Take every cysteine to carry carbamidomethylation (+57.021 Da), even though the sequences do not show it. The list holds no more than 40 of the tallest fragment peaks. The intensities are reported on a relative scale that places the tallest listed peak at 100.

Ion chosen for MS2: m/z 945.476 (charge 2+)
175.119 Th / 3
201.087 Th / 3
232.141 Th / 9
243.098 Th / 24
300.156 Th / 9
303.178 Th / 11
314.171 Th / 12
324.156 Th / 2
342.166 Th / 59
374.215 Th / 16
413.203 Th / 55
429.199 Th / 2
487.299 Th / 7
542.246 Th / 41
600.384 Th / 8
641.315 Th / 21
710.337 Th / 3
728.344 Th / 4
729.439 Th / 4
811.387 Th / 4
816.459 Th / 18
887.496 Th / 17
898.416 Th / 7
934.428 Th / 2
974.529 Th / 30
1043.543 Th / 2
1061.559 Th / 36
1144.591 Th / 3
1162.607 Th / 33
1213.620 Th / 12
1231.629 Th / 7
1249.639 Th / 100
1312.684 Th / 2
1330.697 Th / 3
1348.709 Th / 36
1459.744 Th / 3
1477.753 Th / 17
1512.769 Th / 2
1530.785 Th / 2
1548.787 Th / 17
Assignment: [Acetyl]-AEVAEVSTSSASELLAAGR
P(correct): 0.99
Next best: n/a
Bond coverage: 16 of 18
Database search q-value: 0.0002
Protein match: Nuclear autoantigenic sperm protein (LOC113494711, A0A7E5VL75)
Protein positions: 2-20
Taxon: Trichoplusia ni
Precursor neutral mass: 1888.937 Da
Order taken from the database: A1-E2, S12-E13
Assignments: 175.119 is y1 | 201.087 is internal AE | 232.141 is y2 | 243.098 is b2 | 300.156 is internal EVA | 303.178 is y3 | 314.171 is a3 | 324.156 is b3-H2O | 342.166 is b3 | 374.215 is y4 | 413.203 is b4 | 429.199 is internal EVAE | 487.299 is y5 | 542.246 is b5 | 600.384 is y6 | 641.315 is b6 | 710.337 is b7-H2O | 728.344 is b7 | 811.387 is b8-H2O | 816.459 is y8 | 887.496 is y9 | 898.416 is b9-H2O | 974.529 is y10 | 1043.543 is y11-H2O | 1061.559 is y11 | 1144.591 is y12-H2O | 1162.607 is y12 | 1231.629 is y13-H2O | 1249.639 is y13 | 1330.697 is y14-H2O | 1348.709 is y14 | 1459.744 is y15-H2O | 1477.753 is y15 | 1530.785 is y16-H2O | 1548.787 is y16

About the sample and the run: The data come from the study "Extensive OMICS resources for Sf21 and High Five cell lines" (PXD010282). Organisms in this study: Spodoptera frugiperda and Trichoplusia ni. Sample conditions: strain: High Five; material: cells; extract: tryptic peptides, high pH reversed-phase prefractionated; method: MaxQuant Andromeda peak list, HCD FTMS. The peptides come from proteins digested with trypsin. The software merged each recognised isotope cluster into one peak at charge 1.